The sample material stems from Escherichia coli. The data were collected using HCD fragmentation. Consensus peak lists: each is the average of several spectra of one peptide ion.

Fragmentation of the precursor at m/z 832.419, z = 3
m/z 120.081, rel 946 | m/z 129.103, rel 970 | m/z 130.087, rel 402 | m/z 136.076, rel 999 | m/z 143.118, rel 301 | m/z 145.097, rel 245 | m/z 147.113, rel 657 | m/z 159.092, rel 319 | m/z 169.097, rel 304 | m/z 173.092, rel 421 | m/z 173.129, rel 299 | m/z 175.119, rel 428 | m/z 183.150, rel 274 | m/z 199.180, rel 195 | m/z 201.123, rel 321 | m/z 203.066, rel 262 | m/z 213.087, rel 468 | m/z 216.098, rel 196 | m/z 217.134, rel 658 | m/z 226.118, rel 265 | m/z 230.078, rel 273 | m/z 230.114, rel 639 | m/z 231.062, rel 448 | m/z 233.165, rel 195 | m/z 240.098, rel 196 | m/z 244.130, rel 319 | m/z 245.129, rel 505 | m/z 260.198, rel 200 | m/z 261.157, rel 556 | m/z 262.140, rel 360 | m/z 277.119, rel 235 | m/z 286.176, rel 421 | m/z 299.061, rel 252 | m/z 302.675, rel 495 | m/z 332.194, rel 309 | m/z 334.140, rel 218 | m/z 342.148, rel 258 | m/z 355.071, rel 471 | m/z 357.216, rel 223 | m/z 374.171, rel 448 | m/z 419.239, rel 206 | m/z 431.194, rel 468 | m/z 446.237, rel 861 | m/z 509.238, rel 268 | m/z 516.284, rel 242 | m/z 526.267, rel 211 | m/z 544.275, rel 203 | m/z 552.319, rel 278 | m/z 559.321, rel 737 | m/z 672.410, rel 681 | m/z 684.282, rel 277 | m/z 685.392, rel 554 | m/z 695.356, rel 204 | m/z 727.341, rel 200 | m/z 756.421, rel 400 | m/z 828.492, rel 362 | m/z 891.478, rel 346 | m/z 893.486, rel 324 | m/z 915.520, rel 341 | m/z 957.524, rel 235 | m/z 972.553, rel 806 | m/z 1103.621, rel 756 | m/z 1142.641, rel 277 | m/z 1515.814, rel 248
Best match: DDLPDQPAQPFEGLGSGVIINANK
Assignment confidence: 99%
Also possible: none found
Mods: none | Elemental formula: C109H171N29O38 | Theoretical neutral mass: 2494.2340 Da
Ions assigned: 120.08 is immonium F | 129.10 is y1-H2O | 130.09 is y1-NH3 | 147.11 is y1 | 203.07 is a2 | 231.06 is b2 | 244.13 is y2-NH3 | 261.16 is y2 | 332.19 is y3 | 334.14 is internal-FEG | 357.22 is internal-SGVI | 374.17 is internal-PFE | 431.19 is internal-PFEG | 446.24 is y4 | 509.24 is internal-PDQPA | 544.28 is internal-PFEGL | 559.32 is y5 | 672.41 is y6 | 684.28 is b6 | 828.49 is y8 | 915.52 is y9 | 972.55 is y10 | 1142.64 is y12 | 1515.81 is y15